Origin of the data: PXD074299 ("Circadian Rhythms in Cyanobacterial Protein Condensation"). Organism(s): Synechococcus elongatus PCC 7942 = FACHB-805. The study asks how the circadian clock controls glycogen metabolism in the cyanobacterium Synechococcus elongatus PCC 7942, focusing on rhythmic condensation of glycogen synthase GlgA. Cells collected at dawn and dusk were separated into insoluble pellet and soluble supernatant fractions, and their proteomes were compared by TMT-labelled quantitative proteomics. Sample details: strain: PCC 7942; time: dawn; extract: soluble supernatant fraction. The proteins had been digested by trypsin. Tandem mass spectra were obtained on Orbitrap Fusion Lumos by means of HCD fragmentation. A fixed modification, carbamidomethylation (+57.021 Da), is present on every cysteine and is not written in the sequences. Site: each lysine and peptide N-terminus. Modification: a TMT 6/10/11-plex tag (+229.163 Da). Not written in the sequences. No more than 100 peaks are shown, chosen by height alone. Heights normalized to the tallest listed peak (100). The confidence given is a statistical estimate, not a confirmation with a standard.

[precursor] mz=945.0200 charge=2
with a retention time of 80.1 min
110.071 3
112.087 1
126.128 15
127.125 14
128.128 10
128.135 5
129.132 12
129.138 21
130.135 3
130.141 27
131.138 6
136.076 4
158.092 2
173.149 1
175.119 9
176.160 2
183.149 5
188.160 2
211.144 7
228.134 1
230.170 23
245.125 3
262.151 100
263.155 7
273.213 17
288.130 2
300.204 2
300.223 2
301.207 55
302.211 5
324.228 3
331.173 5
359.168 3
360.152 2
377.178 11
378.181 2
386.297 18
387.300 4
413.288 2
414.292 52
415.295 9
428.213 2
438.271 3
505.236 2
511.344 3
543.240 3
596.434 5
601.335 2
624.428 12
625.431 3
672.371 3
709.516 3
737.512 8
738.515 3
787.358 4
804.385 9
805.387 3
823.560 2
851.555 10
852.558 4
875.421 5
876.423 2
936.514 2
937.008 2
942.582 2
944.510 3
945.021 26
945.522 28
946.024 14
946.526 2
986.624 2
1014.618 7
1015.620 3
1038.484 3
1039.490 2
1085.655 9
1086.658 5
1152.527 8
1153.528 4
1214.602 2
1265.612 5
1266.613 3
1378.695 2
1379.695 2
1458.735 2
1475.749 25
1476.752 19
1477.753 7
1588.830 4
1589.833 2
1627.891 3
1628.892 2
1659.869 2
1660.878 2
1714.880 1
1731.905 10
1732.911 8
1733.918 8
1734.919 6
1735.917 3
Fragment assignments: 262.151: y2, 301.207: b1, 414.292: b2, 945.522: p(2+) iso1, 130.141: reporter ion, 945.021: p(2+), 1475.749: y13, 230.170: cleaved tag, 129.138: reporter ion, 1476.752: y13 iso1, 386.297: a2, 273.213: a1, 126.128: reporter ion, 946.024: p(2+) iso2, 127.125: reporter ion, 624.428: b4, 129.132: reporter ion, 377.178: y3, 851.555: b6, 128.128: reporter ion, 804.385: y7, 175.119: y1, 415.295: b2 iso1, 1085.655: b8, 737.512: b5, 1152.527: y10, 1014.618: b7, 263.155: y2 iso1, 211.144: int(LP), 1477.753: y13 iso2, 131.138: reporter ion, 1265.612: y11, 302.211: b1 iso1, 596.434: a4, 128.135: reporter ion, 183.149: int(LP-28), 875.421: y8, 1086.658: b8 iso1, 1153.528: y10 iso1, 1588.830: y14, 852.558: b6 iso1, 387.300: a2 iso1, 787.358: y7-17, 136.076: immonium Y, 805.387: y7 iso1, 359.168: y3-18, 625.431: b4 iso1, 245.125: y2-17, 324.228: int(LPL), 511.344: b3, 438.271: int(PLLN), 1266.613: y11 iso1, 1038.484: y9, 1015.620: b7 iso1, 672.371: int(PLLNYA), 543.240: int(PTTQN(deam)), 738.515: b5 iso1, 709.516: a5, 1627.891: b13, 130.135: reporter ion, 360.152: y3-17, 1628.892: b13 iso1, 158.092: y1-17, 986.624: a7, 1589.833: y14 iso1, 1378.695: y12, 936.514: p-17(2+), 1379.695: y12 iso1, 601.335: int(PLLNY), 937.008: p-17(2+) iso1, 378.181: y3 iso1, 1039.490: y9 iso1, 505.236: y4, 876.423: y8 iso1, 428.213: int(PTTQ), 823.560: a6, 946.526: p(2+) iso3, 112.087: immonium R-17, 228.134: int(LN)
Proposed peptide: ALPLLNYAPTTQN(deam)SR
Confidence: firm, 99%
PTMs: deamidation on N13; Formula: C81[13C]4H138N21[15N]O26; Monoisotopic mass: 1888.0257 Da; Bond coverage: 12 of 14; From protein: Phycobilisome rod-core linker polypeptide (Synpcc7942_2030, Q31LK9); Location: 2-16; Species: Synechococcus elongatus; Precursor neutral mass: 1888.025 Da; Order not fixed by the main ion series: P9-T11